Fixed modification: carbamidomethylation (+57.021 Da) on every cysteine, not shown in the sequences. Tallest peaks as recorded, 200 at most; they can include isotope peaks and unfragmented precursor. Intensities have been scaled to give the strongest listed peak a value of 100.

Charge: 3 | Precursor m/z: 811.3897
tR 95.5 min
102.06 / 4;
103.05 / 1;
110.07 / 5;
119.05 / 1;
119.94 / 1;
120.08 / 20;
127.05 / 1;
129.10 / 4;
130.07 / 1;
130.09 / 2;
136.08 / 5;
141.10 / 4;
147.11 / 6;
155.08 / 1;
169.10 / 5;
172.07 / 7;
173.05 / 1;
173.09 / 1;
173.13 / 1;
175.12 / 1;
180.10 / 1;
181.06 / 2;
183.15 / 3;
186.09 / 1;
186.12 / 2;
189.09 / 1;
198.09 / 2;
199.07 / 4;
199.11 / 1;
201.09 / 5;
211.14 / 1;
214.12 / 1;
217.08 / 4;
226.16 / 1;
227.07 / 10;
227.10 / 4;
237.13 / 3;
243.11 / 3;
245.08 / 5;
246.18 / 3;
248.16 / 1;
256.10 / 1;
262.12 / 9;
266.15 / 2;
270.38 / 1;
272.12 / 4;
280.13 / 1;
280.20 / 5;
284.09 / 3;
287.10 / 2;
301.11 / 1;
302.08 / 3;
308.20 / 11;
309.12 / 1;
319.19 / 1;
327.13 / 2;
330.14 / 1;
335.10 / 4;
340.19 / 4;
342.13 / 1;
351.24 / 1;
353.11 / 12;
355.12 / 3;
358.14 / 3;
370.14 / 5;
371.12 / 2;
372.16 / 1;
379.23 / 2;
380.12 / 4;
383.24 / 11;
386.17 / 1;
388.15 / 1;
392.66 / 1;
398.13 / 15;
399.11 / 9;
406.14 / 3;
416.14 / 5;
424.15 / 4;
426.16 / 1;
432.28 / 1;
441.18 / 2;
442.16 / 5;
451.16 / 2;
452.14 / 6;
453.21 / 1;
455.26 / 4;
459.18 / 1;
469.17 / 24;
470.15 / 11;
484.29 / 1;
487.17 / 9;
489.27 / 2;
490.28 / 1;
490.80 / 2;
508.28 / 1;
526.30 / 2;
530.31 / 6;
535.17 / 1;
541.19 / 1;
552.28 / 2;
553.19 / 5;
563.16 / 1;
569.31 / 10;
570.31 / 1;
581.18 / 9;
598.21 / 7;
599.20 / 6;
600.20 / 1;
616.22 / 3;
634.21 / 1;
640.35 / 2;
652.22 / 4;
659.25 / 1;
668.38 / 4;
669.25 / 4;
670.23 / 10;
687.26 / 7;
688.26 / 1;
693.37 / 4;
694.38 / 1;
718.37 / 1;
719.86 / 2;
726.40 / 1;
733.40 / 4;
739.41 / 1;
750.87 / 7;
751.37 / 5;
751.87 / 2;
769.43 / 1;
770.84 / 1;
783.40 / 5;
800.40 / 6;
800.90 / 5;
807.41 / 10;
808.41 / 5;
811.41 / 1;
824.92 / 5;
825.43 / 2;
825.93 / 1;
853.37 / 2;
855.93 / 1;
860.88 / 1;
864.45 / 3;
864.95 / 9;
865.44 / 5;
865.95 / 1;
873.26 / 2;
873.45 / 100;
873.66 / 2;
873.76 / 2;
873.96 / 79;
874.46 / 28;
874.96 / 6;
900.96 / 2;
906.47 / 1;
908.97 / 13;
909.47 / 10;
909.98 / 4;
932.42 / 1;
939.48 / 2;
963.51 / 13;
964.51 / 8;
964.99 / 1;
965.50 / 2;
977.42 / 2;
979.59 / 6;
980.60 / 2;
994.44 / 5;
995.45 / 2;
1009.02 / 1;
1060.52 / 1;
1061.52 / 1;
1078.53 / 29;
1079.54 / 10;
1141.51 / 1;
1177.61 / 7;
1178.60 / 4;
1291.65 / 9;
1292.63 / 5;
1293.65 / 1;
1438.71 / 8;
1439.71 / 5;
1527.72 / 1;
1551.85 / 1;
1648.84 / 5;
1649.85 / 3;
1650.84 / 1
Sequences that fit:
1) EDGNAEAPPIFNVDGVNYFHVK (0.99)
Modified residues: none
Elemental formula: C110H158N28O35
Calculated mass: 2431.1444 Da
Error: +1.2 ppm
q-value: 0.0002
Protein: AP-4 complex subunit mu (AP4M, Q9SB50)
Residues: 42-63
Protein's organism: Arabidopsis thaliana
Residues whose order the peaks leave open: E1-D2, G3-N4, P9-I10
Annotation: 102.06 [a1], 110.07 [immonium H], 120.08 [immonium F], 129.10 [y1-H2O], 130.09 [y1-NH3], 136.08 [immonium Y], 141.10 [AP-CO internal], 147.11 [y1], 169.10 [AP internal], 172.07 [GN internal], 173.05 [DG internal], 173.09 [AE-CO internal], 183.15 [PI-CO internal], 186.09 [NA internal], 186.12 [NV-CO internal], 201.09 [AE internal], 211.14 [PI internal], 214.12 [NV internal], 217.08 [a2], 227.07 [b2-H2O], 237.13 [HV internal], 243.11 [GNA internal], 245.08 [b2], 246.18 [y2], 262.12 [FN internal], 266.15 [APP internal], 272.12 [AEA internal], 284.09 [b3-H2O], 287.10 [DGN internal], 308.20 [PPI internal], 358.14 [DGNA internal], 379.23 [APPI internal], 383.24 [y3], 386.17 [NAEA internal], 398.13 [b4-H2O], 399.11 [b4-NH3], 416.14 [b4], 455.26 [PPIF internal], 459.18 [a5], 469.17 [b5-H2O], 470.15 [b5-NH3], 487.17 [b5], 530.31 [y4], 569.31 [PPIFN internal], 570.31 [PPIFN internal 13C], 598.21 [b6-H2O], 599.20 [b6-NH3], 600.20 [b6-NH3 13C], 616.22 [b6], 668.38 [PPIFNV internal], 669.25 [b7-H2O], 670.23 [b7-NH3], 687.26 [b7], 688.26 [b7 13C], 693.37 [y5], 694.38 [y5 13C], 719.86 [y12^2], 807.41 [y6], 808.41 [y6 13C], 824.92 [y14^2], 825.43 [y14^2 13C], 825.93 [y14^2 13C2], 864.45 [y15-H2O^2], 864.95 [y15-NH3^2], 873.45 [y15^2], 873.96 [y15^2 13C], 874.46 [y15^2 13C2], 874.96 [y15^2 13C3], 906.47 [y7], 908.97 [y16^2], 909.47 [y16^2 13C], 963.51 [y8], 964.51 [y8 13C], 964.99 [y17-NH3^2], 965.50 [y17-NH3^2 13C], 977.42 [b10-NH3], 994.44 [b10], 995.45 [b10 13C], 1009.02 [y18^2], 1060.52 [y9-H2O], 1061.52 [y9-NH3], 1078.53 [y9], 1079.54 [y9 13C], 1141.51 [b11], 1177.61 [y10], 1178.60 [y10 13C], 1291.65 [y11], 1438.71 [y12], 1439.71 [y12 13C], 1648.84 [y14], 1649.85 [y14 13C], 1650.84 [y14 13C2]

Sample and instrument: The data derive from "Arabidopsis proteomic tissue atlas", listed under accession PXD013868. The biological material was derived from Arabidopsis thaliana. Sample details: strain: Columbia-0; genotype: wild type. Proteolysis was carried out with trypsin. Fragmentation by HCD; spectra measured on Q Exactive HF.